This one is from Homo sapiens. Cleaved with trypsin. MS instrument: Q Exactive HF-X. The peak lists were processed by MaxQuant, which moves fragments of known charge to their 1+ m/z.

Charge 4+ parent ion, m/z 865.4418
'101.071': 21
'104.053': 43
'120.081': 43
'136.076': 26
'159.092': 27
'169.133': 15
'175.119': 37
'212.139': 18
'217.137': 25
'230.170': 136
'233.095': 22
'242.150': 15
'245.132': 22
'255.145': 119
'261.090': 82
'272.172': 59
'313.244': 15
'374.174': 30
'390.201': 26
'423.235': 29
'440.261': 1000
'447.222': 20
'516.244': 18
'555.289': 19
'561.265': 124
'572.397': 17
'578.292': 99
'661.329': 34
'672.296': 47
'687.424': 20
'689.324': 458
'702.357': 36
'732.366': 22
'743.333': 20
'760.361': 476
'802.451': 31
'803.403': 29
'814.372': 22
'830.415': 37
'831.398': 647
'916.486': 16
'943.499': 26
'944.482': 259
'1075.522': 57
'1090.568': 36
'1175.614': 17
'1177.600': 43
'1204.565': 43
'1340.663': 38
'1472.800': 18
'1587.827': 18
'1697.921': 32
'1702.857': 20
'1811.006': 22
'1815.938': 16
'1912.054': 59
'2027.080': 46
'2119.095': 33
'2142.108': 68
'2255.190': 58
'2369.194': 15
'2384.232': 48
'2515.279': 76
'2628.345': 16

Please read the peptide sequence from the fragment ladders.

The precursor sits at m/z 865.4418 with charge 4+, so the neutral mass is 3457.738 Da.

y series read C-terminus first; origin at water plus a proton (19.018):
y1 175.119: +156.101 = R
y2 272.172: +97.053 = P
y4 440.261: +168.089 = a gap that fits A + P (order open)
y5 555.289: +115.028 = D
y6 702.357: +147.068 = F
y7 830.415: +128.058 = Q
y8 943.499: +113.084 = L/I
y9 1090.568: +147.069 = F
y10 1177.600: +87.032 = S
y11 1340.663: +163.063 = Y
y12 1697.921: +357.258 = K(+229.16)
y13 1811.006: +113.085 = L/I
y14 1912.054: +101.048 = T
y15 2027.080: +115.026 = D
y16 2142.108: +115.028 = D
y17 2255.190: +113.082 = L/I
y18 2384.232: +129.042 = E
y19 2515.279: +131.047 = M
y20 2628.345: +113.066 = L/I
From the end of the y ladder to the whole peptide (MH+): 830.40 = a stretch of undetermined residues

b ions, from the N-terminus, starting at a proton (1.007):
b1 390.201: +389.194 = C(+57.02) with the terminal +229.16
b2 447.222: +57.021 = G
b3 561.265: +114.043 = N
b4 689.324: +128.059 = Q
b5 760.361: +71.037 = A
b6 831.398: +71.037 = A
b7 944.482: +113.084 = L/I
b8 1075.522: +131.040 = M
b9 1204.565: +129.043 = E
b? 2119.095: +914.530 = a stretch of undetermined residues
b? 2369.194: +250.099 = a gap that fits S + Y (order open)

Result: (tmt)-C(cam)GNQAALMELDDTLK(tmt)YSFLQFD<gap 168.089>PR, incomplete where a mass is shown. Read L as L or I.

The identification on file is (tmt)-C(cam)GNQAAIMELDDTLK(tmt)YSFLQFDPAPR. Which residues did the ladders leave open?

- PA: calculated 168.090, observed 168.089
Total: 3457.742 Da calculated, 3457.738 Da from the precursor.

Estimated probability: 99%
Explained peaks:
101.07	Imm-Q
104.05	Imm-M
120.08	Imm-F
136.08	Imm-Y
175.12	y1
217.14	IM-CO internal
230.17	tag ion
233.10	ME-CO internal
242.15	LQ internal
245.13	IM internal
255.15	y2-NH3
261.09	ME internal
272.17	y2
374.17	IME internal
390.20	b1
423.24	y4-NH3
440.26	y4
447.22	b2
555.29	y5
561.27	b3
572.40	TLK(tmt) internal
661.33	a4
672.30	b4-NH3
687.42	DTLK(tmt) internal
689.32	b4
702.36	y6
732.37	a5
743.33	b5-NH3
760.36	b5
803.40	a6
814.37	b6-NH3
830.42	y7
831.40	b6
916.49	a7
943.50	y8
944.48	b7
1075.52	b8
1090.57	y9
1177.60	y10
1204.57	b9
1340.66	y11
1697.92	y12
1811.01	y13
1912.05	y14
2027.08	y15
2119.10	b15
2142.11	y16
2255.19	y17
2369.19	b17
2384.23	y18
2515.28	y19
2628.35	y20